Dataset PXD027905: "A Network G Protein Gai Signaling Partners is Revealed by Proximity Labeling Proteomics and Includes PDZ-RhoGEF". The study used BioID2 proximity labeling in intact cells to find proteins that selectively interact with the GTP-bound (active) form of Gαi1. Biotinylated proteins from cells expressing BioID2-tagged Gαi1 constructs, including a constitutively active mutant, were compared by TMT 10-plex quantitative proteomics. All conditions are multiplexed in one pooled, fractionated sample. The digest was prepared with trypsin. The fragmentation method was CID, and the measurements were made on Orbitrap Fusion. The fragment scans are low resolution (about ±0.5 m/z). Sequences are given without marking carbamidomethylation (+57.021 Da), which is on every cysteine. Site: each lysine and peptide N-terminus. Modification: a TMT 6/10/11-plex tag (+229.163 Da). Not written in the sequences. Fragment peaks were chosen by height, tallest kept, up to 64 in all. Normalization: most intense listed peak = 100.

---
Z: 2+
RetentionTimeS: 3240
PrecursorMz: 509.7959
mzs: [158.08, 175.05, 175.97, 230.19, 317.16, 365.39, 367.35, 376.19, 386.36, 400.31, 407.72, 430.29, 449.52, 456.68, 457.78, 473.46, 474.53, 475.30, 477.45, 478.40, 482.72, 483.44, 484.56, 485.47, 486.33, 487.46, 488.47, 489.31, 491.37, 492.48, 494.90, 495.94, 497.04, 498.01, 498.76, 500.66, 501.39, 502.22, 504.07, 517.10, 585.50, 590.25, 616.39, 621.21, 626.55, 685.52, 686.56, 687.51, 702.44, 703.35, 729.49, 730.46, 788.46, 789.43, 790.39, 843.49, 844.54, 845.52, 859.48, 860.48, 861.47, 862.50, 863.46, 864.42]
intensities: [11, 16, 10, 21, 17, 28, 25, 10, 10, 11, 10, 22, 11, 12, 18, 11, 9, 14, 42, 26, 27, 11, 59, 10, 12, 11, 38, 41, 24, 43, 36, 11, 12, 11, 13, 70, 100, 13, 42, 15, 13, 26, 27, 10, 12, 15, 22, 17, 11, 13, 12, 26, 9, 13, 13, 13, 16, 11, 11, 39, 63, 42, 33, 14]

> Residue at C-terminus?
Arginine, written R.

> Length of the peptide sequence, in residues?
The peptide is 7 residues long.

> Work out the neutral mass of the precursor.
Subtract 1.00728 from the m/z and multiply the result by 2: 1017.577 Da.

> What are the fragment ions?
175.05 -> y1, 702.44 -> y6, 317.16 -> b1, 616.39 -> b4, 730.46 -> b5, 844.54 -> b6, 158.08 -> y1-NH3, 376.19 -> a2, 489.31 -> a3, 500.66 -> precursor-H2O²⁺, 845.52 -> b6 isotope

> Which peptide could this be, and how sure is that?
  SSLVNNR - probable

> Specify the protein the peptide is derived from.
Ribonuclease 3 (DROSHA, Q9NRR4), residues 1179 to 1185; the same sequence is also encoded elsewhere (other genes: 1).